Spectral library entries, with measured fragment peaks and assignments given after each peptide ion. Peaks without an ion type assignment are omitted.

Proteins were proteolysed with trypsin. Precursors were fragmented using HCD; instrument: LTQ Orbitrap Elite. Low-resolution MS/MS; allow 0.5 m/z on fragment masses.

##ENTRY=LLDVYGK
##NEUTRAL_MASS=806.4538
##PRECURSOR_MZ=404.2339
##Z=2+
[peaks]
199.18 | 100 <a2>;
367.19 | 84 <y3>;
581.35 | 79 <y5>;
204.14 | 63 <y2>;
694.41 | 44 <y6>;
136.06 | 30 <Y immonium>;
582.34 | 28 <y5 13C>;
466.34 | 25 <y4>;
147.09 | 24 <y1>;
129.10 | 23 <y1-H2O>;
695.38 | 17 <y6 13C>;
186.09 | 16 <y2-H2O>;
227.20 | 15 <b2>;
368.16 | 14 <y3 13C>;
467.25 | 6 <y4 13C>;
342.28 | 5 <b3>;
563.35 | 5 <y5-H2O>;
449.26 | 3 <y4-NH3>
Estimated confidence: 99%

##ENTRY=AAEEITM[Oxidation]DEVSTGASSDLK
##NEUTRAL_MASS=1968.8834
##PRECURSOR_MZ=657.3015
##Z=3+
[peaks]
865.54 | 100 <y9>;
677.37 | 91 <y7>;
778.47 | 40 <y8>;
1006.47 | 35 <b9>;
866.51 | 34 <y9 13C>;
549.30 | 33 <y5>;
401.16 | 32 <b4>;
514.23 | 32 <b5>;
620.36 | 28 <y6>;
1007.45 | 24 <b9 13C>;
260.21 | 21 <y2>;
597.01 | 21 <b11++>;
272.14 | 19 <b3>;
964.50 | 15 <y10>;
877.39 | 14 <b8>;
389.79 | 12 <y8++>;
515.28 | 12 <b5 13C>;
402.12 | 11 <b4 13C>;
965.43 | 11 <y10 13C>;
621.51 | 10 <y6 13C>;
638.49 | 9 <b12-H2O++>
Estimated confidence: 99%

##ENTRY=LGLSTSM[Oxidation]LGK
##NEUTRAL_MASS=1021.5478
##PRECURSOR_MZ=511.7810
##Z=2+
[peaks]
739.36 | 100 <y7>;
909.55 | 68 <y9>;
652.40 | 46 <y6>;
740.36 | 34 <y7 13C>;
171.11 | 34 <b2>;
910.53 | 33 <y9 13C>;
852.55 | 22 <y8>;
143.11 | 17 <a2>;
502.60 | 16 <prec-H2O++>;
551.29 | 15 <y5>;
284.14 | 15 <b3>;
853.53 | 14 <y8 13C>;
653.38 | 13 <y6 13C>;
129.11 | 12 <y1-H2O>;
447.23 | 12 <y4-NH3>;
426.71 | 12 <y8++>;
204.12 | 11 <y2>;
317.33 | 9 <y3>;
371.22 | 8 <b4>;
353.15 | 8 <b4-H2O>;
147.02 | 8 <y1>;
464.19 | 7 <y4>;
552.14 | 7 <y5 13C>;
370.24 | 6 <y7++>
Estimated confidence: 99%

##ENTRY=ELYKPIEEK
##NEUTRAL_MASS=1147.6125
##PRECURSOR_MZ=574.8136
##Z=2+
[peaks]
566.02 | 100 <prec-H2O++>;
615.35 | 43 <y5>;
129.12 | 32 <y1-H2O>;
215.17 | 22 <a2>;
906.55 | 17 <y7>;
276.18 | 16 <y2>;
136.05 | 13 <Y immonium>;
243.10 | 12 <b2>;
147.14 | 12 <y1>;
616.35 | 12 <y5 13C>;
453.92 | 11 <y7++>;
743.51 | 11 <y6>;
258.15 | 11 <y2-H2O>;
873.55 | 7 <b7>;
510.33 | 7 <y8++>;
907.60 | 7 <y7 13C>;
597.39 | 5 <y5-H2O>;
744.47 | 5 <b6>;
387.26 | 5 <y3-H2O>;
603.35 | 4 <a5>;
855.45 | 4 <b7-H2O>;
225.13 | 4 <b2-H2O>;
874.46 | 3 <b7 13C>
Estimated confidence: 99%

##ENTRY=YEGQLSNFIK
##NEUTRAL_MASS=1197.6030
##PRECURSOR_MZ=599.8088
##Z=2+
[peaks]
906.62 | 100 <y8>;
265.13 | 84 <a2>;
293.11 | 51 <b2>;
907.58 | 40 <y8 13C>;
608.36 | 30 <y5>;
721.49 | 30 <y6>;
1035.56 | 19 <y9>;
147.06 | 14 <y1>;
722.45 | 10 <y6 13C>;
889.53 | 10 <y8-NH3>;
1036.61 | 9 <y9 13C>;
521.34 | 7 <y4>;
609.36 | 7 <y5 13C>;
350.19 | 6 <b3>;
260.20 | 6 <y2>;
849.56 | 6 <y7>;
1017.58 | 6 <y9-H2O>;
407.34 | 5 <y3>;
478.19 | 5 <b4>;
130.04 | 5 <y1-NH3>;
129.03 | 4 <y1-H2O>;
832.51 | 4 <y7-NH3>;
573.34 | 4 <b5-H2O>;
1018.67 | 4 <y9-H2O 13C>;
890.51 | 3 <y8-NH3 13C>;
850.55 | 2 <y7 13C>
Estimated confidence: 99%

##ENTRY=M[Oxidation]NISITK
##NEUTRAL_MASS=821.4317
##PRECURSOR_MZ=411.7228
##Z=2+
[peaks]
248.21 | 100 <y2>;
147.08 | 96 <y1>;
129.13 | 85 <y1-H2O>;
448.30 | 70 <y4>;
120.07 | 40 <a1>;
262.12 | 33 <b2>;
361.32 | 32 <y3>;
675.42 | 29 <y6>;
561.40 | 25 <y5>;
375.30 | 21 <b3>;
449.24 | 20 <y4 13C>;
343.27 | 13 <y3-H2O>
Estimated confidence: 99%